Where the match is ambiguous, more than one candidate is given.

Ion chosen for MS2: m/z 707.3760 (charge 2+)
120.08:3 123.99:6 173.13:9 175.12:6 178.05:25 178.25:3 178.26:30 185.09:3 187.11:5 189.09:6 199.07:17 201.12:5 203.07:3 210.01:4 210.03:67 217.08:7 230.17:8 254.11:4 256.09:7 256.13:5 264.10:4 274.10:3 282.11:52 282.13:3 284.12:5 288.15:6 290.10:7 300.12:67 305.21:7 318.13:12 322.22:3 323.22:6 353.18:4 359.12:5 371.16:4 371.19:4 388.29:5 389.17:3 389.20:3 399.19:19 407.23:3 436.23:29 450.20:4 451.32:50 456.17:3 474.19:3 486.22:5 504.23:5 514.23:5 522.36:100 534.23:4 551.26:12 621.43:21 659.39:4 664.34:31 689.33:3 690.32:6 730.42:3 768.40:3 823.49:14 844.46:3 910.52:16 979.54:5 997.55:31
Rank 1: DTTVSSDSVAK[TMTpro]
Confidence in the match: confident
Mods: a TMTpro tag on K11 | Molecular formula: C52[13C]7H101N13[15N]2O24 | Calculated monoisotopic mass: 1412.7319 Da | Backbone bonds with an ion: 8 of 10 | Source protein: Titin (Ttn, A2ASS6) | Position in protein: 34649-34659 | Neutral mass: 1412.737 Da | Order not fixed by the main ion series: D1-T2, D7-S8
Peak labels: 522.36 (y2), 300.12 (b3-H2O), 451.32 (y1), 997.55 (y7), 621.43 (y3), 399.19 (b4-H2O), 199.07 (b2-H2O), 910.52 (y6), 823.49 (y5), 318.13 (b3), 173.13 (internal TV-CO), 290.10 (internal SSD), 217.08 (b2), 305.21 (intact tag), 288.15 (internal TVS), 189.09 (a2), 486.22 (b5-H2O), 979.54 (y7-H2O), 201.12 (internal TV), 187.11 (internal VS), 504.23 (b5), 203.07 (internal SD), 389.17 (internal VSSD), 389.20 (internal TTVS)

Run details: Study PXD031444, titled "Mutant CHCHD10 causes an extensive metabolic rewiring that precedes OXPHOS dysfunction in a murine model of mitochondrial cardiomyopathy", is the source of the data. The analysed material came from Mus musculus. The sample: material: heart. Cleaved with trypsin. Mass spectrometer Orbitrap Fusion Lumos, fragmentation HCD.